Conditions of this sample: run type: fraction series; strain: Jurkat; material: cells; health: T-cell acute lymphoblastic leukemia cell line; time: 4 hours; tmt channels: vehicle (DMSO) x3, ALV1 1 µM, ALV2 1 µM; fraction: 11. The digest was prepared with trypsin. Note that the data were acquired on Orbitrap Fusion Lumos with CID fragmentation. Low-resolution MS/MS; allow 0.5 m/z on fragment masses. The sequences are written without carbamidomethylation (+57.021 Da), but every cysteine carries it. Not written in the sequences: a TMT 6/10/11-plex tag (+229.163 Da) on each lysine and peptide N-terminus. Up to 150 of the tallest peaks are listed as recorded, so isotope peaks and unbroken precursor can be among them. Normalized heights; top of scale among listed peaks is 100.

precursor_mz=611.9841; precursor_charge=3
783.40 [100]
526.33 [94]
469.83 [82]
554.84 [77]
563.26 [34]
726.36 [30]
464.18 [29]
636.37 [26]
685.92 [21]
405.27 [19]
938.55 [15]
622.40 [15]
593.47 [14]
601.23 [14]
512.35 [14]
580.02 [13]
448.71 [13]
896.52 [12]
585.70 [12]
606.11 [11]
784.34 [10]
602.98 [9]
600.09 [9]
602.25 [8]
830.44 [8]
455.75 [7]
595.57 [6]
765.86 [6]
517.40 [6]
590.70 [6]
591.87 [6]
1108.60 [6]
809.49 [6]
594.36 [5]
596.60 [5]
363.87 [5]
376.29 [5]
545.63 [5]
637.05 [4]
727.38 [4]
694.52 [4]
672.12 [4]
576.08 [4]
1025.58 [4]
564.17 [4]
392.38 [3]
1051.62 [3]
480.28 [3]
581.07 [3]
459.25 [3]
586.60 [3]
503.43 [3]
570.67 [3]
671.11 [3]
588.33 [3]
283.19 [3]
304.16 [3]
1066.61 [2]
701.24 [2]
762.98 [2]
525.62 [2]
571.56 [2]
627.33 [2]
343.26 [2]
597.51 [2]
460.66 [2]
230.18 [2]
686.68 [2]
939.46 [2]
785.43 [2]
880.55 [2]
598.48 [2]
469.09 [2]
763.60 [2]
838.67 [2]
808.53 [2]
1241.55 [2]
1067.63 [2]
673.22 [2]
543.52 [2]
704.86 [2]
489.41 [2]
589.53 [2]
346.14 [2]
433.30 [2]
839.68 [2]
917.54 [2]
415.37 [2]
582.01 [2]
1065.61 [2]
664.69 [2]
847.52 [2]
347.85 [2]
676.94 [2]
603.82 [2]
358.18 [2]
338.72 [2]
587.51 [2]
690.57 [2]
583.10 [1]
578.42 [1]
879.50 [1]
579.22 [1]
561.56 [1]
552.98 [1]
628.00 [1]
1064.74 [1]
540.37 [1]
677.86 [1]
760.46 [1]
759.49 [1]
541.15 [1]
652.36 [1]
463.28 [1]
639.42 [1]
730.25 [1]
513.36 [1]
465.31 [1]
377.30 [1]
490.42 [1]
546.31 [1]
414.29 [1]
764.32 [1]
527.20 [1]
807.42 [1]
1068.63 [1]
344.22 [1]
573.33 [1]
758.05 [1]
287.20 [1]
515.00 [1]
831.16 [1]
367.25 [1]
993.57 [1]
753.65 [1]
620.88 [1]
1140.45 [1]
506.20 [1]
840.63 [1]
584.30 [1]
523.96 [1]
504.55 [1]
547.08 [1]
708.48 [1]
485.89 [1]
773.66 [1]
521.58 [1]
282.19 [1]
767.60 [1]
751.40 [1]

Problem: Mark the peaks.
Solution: y2+ 304.16, y3+ 464.18, y4+ 563.26, y5+ 726.36, y6+ 783.40, y6++ 392.38, y7+ 896.52, y7++ 448.71, y8+ 1025.58, b2+ 480.28, b3+ 593.47, b4+ 694.52, b5+ 809.49, b5++ 405.27, b6+ 938.55, b6++ 469.83, b7+ 1051.62, b7++ 526.33, b8+ 1108.60, b8++ 554.84, b9++ 636.37, b10++ 685.92, b12++ 830.44, precursor-H2O+++ 606.11, y3+ isotope 465.31, y4+ isotope 564.17, b3+ isotope 594.36, y5+ isotope 727.38, y6+ isotope 784.34, b6+ isotope 939.46

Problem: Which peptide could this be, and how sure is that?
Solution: HLITDELGYVCER
Posterior probability: 99%
Runners-up: none found

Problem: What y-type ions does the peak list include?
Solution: y2, y3, y4, y5, y6, y7 and y8.

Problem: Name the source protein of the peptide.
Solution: SREBP regulating gene protein (SPRING1, Q9H741), residues 83 to 95.

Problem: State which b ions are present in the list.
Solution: b2, b3, b4, b5, b6, b7, b8, b9, b10 and b12.